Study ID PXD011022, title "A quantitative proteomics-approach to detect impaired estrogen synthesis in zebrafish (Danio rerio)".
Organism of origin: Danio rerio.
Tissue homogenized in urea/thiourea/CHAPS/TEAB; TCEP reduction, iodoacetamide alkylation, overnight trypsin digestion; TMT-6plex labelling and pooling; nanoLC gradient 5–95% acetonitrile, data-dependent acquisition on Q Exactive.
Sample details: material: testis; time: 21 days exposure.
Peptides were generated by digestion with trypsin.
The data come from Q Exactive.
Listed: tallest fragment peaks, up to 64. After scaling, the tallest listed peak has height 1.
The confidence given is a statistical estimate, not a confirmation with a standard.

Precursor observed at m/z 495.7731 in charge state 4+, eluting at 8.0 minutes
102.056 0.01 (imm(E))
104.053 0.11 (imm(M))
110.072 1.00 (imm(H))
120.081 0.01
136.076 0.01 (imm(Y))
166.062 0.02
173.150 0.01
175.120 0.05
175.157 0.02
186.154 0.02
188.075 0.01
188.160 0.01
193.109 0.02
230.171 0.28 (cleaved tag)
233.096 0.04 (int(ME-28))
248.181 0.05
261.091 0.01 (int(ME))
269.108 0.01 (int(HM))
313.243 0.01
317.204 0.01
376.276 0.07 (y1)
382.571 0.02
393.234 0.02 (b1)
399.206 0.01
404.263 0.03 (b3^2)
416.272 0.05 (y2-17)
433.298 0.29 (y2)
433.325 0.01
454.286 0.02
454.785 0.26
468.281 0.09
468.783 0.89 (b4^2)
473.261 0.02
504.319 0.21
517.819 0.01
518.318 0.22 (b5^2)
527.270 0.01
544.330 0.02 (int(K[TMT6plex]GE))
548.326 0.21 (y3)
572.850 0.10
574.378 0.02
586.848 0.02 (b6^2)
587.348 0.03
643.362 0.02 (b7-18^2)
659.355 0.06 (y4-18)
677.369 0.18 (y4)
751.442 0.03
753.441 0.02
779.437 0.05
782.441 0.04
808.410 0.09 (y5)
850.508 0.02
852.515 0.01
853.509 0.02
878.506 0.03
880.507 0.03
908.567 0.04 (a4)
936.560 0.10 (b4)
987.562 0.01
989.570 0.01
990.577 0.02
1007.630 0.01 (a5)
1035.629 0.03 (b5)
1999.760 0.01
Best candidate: [TMT6plex]-YK[TMT6plex]GEVHMEDGK[TMT6plex]
Est. probability: 0.99
Lower-ranked matches: n/a
PTMs: a TMT 6/10/11-plex tag on the N-terminus, a TMT 6/10/11-plex tag on K2 and a TMT 6/10/11-plex tag on K11
Chemical formula: C79[13C]12H145N18[15N]3O25S
Precursor mass error: -6.1 ppm
Bonds covered: 9 of 10
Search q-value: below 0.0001
Taxon: Danio rerio